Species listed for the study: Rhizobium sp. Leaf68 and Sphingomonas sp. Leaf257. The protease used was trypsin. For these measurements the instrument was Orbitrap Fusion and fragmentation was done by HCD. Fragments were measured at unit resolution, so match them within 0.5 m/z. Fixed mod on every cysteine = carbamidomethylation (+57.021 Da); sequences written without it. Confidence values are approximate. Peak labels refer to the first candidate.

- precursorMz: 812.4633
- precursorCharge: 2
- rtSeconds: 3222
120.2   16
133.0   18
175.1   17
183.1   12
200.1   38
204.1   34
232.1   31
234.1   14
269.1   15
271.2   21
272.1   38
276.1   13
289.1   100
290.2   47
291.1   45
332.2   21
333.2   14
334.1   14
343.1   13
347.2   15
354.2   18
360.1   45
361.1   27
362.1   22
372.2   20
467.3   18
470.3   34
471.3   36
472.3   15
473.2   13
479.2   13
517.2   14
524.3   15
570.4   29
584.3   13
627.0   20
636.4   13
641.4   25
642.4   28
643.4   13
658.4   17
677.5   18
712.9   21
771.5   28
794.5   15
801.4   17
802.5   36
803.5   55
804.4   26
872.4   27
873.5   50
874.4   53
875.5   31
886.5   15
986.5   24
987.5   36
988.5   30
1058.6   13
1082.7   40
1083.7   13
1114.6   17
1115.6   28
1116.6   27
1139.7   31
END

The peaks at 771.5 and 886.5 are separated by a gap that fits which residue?
gap=115.0; residue=aspartate (D); residue mass=115.0

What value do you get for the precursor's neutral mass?
A neutral mass of 1622.912 Da follows from (m/z − 1.00728) × 2.

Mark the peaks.
175.1 y1; 183.1 b2-NH3; 200.1 b2; 271.2 b3; 354.2 b4-H2O; 372.2 b4; 467.3 b5-H2O; 524.3 b6-H2O; 570.4 y11^2; 584.3 y5-NH3; 627.0 y12^2; 641.4 y6-NH3; 658.4 y6; 677.5 y13^2; 712.9 y14^2; 771.5 y7; 803.5 prec-H2O^2; 886.5 y8; 1082.7 y10; 1083.7 y10 iso1; 1139.7 y11

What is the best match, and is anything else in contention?
AQATLGPVDLGVQAKR, 99%

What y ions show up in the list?
y1, y6, y7, y8, y10, y11, y12, y13 and y14.

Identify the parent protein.
TonB-dependent receptor (NS258_10910, A0A147J7Z4, Sphingomonas sanguinis), residues 779 to 794.

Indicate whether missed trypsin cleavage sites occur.
1 missed: after K15.